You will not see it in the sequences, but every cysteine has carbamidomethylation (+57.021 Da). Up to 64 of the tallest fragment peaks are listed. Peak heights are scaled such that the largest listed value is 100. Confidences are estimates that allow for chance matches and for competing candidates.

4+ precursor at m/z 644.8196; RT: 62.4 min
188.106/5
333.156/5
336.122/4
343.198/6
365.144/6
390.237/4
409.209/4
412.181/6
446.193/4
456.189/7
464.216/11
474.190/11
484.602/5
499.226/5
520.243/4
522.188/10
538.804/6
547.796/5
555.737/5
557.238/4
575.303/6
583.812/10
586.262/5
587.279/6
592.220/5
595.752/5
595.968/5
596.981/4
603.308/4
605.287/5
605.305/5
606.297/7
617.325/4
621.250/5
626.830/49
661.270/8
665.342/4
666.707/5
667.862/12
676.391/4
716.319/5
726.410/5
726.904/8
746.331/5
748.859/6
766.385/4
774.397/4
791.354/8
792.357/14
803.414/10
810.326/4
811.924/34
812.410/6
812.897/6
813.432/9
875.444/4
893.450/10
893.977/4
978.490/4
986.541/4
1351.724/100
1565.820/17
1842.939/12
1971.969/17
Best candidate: ENTFIEGYGDVVSANDKVTFKDK
Probability: 0.90
Modified residues: none | Calculated mass: 2575.2442 Da | Error: +2.0 ppm | Backbone bonds with an ion: 9 of 22 | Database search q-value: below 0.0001 | Source protein: Lipoprotein (SAMN05444388_105166, A0A1M5NY67) | Position in protein: 119-141 | Organism: Flavobacterium johnsoniae | Measured neutral mass: 2575.249 Da | Order taken from the database: E1-I5, D10-V11, S13-A14, N15-F20, K21-K23
Explained peaks: 336.12 = internal YGD, 343.20 = internal DKV, 390.24 = y3, 474.19 = b4-H2O, 547.80 = y9++, 587.28 = b5-H2O, 595.97 = y16+++, 605.29 = b5, 626.83 = y11++, 667.86 = y12-NH3++, 716.32 = b6-H2O, 774.40 = y14-H2O++, 791.35 = b7, 803.41 = y15-NH3++, 811.92 = y15++, 893.45 = y16++, 1351.72 = y12, 1565.82 = y14, 1842.94 = y17, 1971.97 = y18

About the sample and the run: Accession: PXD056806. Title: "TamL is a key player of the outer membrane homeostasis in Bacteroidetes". The sample originates from Flavobacterium johnsoniae. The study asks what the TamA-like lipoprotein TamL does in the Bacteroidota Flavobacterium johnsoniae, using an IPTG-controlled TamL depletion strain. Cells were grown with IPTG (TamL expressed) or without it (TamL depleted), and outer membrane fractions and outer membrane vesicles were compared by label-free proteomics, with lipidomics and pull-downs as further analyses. The sample: medium: CYE medium. The peptides result from digestion with trypsin. Which instrument? timsTOF Pro.